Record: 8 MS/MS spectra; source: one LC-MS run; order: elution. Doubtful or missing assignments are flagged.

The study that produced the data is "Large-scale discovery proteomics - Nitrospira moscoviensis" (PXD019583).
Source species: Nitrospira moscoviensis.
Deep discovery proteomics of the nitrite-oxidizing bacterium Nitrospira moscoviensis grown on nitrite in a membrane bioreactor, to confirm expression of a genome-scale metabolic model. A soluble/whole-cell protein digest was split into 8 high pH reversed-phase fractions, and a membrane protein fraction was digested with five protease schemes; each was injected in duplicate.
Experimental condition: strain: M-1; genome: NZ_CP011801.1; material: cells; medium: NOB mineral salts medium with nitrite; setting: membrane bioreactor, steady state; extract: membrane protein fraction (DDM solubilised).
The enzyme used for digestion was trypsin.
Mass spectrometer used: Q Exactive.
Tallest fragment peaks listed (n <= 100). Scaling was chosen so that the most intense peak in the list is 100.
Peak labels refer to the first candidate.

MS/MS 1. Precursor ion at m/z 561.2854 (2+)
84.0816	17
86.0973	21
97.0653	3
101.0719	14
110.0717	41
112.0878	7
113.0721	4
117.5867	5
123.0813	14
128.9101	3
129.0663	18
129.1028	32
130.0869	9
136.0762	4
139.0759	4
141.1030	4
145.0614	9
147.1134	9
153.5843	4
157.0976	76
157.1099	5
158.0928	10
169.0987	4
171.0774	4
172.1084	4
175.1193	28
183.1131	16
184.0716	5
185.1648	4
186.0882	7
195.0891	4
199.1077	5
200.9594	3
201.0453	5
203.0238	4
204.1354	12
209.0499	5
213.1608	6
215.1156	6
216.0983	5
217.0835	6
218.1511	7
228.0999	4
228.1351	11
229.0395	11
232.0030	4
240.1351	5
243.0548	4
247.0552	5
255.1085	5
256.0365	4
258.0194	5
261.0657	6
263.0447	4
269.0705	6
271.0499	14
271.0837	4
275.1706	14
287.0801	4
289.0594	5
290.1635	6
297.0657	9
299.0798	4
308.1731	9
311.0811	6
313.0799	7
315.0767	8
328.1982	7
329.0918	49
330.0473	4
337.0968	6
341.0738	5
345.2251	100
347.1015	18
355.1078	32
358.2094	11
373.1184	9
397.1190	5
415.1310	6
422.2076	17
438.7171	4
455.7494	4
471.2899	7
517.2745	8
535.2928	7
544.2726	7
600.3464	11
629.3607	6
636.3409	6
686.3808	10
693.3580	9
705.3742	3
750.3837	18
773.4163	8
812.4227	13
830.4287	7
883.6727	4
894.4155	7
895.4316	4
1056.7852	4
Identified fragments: none made
Best match: no reliable match

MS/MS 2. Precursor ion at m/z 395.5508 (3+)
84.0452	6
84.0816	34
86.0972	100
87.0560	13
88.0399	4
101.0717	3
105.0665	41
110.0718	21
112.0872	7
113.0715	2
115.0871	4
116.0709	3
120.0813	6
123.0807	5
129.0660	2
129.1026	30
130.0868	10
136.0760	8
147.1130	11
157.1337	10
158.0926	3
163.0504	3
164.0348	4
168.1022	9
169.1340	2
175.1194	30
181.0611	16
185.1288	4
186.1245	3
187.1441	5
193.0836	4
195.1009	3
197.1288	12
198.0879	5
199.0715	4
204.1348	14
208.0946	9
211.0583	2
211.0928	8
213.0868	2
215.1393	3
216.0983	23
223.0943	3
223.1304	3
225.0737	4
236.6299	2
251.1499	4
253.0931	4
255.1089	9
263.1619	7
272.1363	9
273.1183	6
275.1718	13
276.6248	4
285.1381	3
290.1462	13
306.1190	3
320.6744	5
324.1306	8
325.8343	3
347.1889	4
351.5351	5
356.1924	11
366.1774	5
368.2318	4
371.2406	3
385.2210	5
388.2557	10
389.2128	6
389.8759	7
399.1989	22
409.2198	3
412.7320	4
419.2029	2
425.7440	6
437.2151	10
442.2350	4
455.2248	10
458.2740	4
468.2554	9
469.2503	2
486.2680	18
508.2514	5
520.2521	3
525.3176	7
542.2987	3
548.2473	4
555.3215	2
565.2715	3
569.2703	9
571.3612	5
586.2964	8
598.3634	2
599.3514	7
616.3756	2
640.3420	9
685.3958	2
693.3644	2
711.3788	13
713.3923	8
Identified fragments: 175.1194 = y_1 +R; 290.1462 = y_2 +D; 389.2128 = y_3 +V; 215.1393 = b_2 +LT; 371.2406 = b_3 +R; 186.1245 = b_3^2; 525.3176 = b_5 +GP; 263.1619 = b_5^2; 158.0926 = y_1-NH3; 272.1363 = y_2-H2O; 273.1183 = y_2-NH3; 399.1989 = y_8-NH3^2; 197.1288 = b_2-H2O; 187.1441 = a_2; 389.8759 = precursor-NH3^3; 86.0972 = imm. L/I; 88.0399 = imm. D; 112.0872 = imm. R-NH3
Best match: LTRGPGDVVDR
ID confidence: 50%
Next best: anything else (confidence 50%)

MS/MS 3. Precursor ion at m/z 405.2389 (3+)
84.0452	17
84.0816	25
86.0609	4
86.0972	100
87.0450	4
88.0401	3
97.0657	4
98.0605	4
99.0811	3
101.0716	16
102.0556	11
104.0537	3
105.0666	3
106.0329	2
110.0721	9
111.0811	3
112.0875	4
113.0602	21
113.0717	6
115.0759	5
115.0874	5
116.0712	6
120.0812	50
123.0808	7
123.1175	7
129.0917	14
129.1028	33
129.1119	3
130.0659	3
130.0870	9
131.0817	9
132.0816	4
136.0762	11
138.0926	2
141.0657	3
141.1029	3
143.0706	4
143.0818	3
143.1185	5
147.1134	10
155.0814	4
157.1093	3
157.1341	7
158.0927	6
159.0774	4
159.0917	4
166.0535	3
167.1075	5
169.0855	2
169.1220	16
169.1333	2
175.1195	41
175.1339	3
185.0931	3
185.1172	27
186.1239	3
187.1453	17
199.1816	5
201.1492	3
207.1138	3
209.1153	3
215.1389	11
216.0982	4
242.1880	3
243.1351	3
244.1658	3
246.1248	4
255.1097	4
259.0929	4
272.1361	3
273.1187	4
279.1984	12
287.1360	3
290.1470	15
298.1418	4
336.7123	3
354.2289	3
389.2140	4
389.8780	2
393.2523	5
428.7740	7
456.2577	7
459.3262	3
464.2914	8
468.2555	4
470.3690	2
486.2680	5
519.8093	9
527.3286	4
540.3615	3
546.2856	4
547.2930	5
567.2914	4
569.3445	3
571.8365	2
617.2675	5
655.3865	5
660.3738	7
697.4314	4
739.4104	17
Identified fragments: 175.1195 = y_1 +R; 279.1984 = y_4^2 +LLR; 336.7123 = y_5^2 +D; 393.2523 = y_6^2 +L; 428.7740 = y_7^2 +A; 464.2914 = y_8^2 +A; 571.8365 = y_10^2 +SQ; 159.0774 = b_2 +AS; 287.1360 = b_3 +Q; 157.1093 = y_1-H2O; 158.0927 = y_1-NH3; 540.3615 = y_4-NH3; 655.3865 = y_5-NH3; 519.8093 = y_9-NH3^2; 141.0657 = b_2-H2O; 131.0817 = a_2; 84.0452 = imm. Q-NH3; 86.0972 = imm. L/I; 88.0401 = imm. D; 101.0716 = imm. Q; 112.0875 = imm. R-NH3
Best match: ASQAALDLLRR
ID confidence: 98%
Next best: none
PTMs: none | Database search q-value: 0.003

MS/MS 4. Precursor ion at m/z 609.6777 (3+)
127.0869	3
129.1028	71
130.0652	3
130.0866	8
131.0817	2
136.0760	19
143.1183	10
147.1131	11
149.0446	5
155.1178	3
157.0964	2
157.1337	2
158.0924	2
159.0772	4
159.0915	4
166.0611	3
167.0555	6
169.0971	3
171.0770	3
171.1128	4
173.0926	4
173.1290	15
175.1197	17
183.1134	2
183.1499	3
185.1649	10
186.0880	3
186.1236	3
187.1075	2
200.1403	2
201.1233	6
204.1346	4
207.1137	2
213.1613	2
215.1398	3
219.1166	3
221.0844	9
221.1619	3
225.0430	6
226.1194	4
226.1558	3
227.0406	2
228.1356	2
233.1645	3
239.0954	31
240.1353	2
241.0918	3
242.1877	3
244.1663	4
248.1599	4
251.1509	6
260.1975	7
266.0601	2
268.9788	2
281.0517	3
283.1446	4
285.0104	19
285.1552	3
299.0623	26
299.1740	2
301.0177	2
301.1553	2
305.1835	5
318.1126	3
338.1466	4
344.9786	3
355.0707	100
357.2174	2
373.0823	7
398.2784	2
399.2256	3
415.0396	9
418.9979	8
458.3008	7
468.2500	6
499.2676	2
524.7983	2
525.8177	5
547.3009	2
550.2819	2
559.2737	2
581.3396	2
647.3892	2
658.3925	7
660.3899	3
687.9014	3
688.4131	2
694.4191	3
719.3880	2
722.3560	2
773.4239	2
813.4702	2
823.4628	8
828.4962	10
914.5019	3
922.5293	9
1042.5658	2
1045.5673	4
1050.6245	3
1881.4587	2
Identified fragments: none made
Best match: unassigned

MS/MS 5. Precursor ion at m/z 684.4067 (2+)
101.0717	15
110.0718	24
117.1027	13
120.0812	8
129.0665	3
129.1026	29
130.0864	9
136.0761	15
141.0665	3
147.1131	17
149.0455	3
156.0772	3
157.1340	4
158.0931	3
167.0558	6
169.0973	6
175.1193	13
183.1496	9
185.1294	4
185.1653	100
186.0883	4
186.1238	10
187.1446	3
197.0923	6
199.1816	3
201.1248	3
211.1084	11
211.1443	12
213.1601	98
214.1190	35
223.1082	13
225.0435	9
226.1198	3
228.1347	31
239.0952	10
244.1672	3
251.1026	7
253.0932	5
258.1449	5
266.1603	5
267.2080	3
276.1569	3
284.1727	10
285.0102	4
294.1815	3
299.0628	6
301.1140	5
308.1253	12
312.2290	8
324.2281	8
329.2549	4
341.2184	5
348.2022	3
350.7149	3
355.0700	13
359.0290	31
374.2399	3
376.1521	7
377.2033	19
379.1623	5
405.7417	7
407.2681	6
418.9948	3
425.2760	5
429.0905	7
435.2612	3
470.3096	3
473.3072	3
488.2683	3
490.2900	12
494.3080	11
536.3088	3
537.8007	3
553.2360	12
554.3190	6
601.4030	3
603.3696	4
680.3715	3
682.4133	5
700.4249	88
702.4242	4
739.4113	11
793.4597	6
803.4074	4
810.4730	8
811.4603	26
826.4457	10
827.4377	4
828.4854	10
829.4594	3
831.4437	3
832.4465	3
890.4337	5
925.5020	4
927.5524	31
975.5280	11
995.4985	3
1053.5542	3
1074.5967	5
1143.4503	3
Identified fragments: none made
Best match: unassigned

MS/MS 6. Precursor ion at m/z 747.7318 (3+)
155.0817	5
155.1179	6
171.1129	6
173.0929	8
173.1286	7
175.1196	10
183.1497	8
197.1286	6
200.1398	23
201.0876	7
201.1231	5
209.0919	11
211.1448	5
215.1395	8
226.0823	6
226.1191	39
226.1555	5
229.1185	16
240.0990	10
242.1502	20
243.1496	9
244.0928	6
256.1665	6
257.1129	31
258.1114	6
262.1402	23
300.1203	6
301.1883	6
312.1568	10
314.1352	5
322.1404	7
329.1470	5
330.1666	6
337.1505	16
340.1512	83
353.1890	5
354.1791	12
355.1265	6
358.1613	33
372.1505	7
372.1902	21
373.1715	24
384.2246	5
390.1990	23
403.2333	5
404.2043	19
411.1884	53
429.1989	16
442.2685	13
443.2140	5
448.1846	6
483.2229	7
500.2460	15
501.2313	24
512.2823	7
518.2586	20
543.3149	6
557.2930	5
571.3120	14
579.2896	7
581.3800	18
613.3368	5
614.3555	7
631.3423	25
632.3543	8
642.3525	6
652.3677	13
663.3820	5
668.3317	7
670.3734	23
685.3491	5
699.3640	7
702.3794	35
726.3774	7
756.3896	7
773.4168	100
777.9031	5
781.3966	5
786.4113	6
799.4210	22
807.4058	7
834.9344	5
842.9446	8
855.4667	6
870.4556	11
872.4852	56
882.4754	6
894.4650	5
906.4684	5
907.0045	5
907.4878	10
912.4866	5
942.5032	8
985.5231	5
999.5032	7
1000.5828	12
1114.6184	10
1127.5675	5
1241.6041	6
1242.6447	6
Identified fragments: 171.1129 = y_3^2 +PPK; 807.4058 = y_7; 404.2043 = y_7^2; 906.4684 = y_8 +V; 201.1231 = b_2 +SI; 642.3525 = b_6; 699.3640 = b_7 +G; 799.4210 = b_15^2; 999.5032 = b_19^2; 226.1555 = y_2-H2O; 557.2930 = y_10-H2O^2; 173.1286 = a_2
Best match: SISKPEGTPRGPQVYTMAPPK
ID confidence: 50%
Next best: anything else (confidence 50%)

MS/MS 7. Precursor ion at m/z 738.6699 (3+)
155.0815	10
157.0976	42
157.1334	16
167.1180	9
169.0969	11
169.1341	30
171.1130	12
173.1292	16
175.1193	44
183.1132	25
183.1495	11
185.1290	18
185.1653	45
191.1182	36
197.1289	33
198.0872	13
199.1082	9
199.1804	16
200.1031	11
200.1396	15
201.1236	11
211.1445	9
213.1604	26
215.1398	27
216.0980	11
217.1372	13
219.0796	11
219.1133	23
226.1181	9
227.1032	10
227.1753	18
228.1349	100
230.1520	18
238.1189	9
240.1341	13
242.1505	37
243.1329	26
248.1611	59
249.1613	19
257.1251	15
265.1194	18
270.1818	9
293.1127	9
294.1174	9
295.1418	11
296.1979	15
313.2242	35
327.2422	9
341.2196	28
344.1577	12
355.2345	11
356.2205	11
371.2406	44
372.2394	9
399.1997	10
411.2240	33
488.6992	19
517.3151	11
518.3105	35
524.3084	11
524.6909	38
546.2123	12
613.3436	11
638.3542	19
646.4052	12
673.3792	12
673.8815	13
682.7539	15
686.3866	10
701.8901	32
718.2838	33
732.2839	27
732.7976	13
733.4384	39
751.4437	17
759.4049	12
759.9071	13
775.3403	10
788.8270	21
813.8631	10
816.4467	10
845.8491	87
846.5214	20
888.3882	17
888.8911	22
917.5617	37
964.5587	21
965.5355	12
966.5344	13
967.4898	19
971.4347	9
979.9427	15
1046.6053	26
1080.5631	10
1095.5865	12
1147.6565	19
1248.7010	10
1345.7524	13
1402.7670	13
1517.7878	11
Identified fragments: none made
Best match: not identified
Part of the spectrum fits: VGALLELDGPTTEALSKFPVR, charge 3, m/z 738.42; its peaks: 157.0976 = b_2; 175.1193 = y_1; 228.1349 = b_3; 341.2196 = b_4; 371.2406 = y_3; 518.3105 = y_4; 646.4052 = y_5; 733.4384 = y_6; 846.5214 = y_7; 917.5617 = y_8; 965.5355 = b_10; 1046.6053 = y_9; 1248.7010 = y_11; 1345.7524 = y_12; 1402.7670 = y_13; 1517.7878 = y_14

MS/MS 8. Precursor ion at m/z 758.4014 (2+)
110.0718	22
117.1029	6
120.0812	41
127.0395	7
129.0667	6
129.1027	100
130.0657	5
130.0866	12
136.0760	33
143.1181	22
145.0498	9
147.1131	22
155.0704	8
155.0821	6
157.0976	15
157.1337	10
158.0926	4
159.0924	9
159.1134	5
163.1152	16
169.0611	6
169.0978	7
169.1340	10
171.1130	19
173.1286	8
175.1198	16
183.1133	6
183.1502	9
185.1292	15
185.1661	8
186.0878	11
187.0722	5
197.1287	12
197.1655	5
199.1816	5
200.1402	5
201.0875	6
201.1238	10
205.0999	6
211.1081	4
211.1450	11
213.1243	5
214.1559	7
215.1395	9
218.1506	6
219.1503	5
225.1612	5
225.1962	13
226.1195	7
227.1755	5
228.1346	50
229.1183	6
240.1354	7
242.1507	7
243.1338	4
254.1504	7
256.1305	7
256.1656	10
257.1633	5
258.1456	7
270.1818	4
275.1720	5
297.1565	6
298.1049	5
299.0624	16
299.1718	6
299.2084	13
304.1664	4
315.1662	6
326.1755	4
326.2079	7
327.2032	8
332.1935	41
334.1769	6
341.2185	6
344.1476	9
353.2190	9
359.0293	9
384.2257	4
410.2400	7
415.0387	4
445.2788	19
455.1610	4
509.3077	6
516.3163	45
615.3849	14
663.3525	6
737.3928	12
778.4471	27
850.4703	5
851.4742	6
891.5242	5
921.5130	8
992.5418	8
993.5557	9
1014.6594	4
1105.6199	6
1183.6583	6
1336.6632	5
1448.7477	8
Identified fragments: none made
Best match: not identified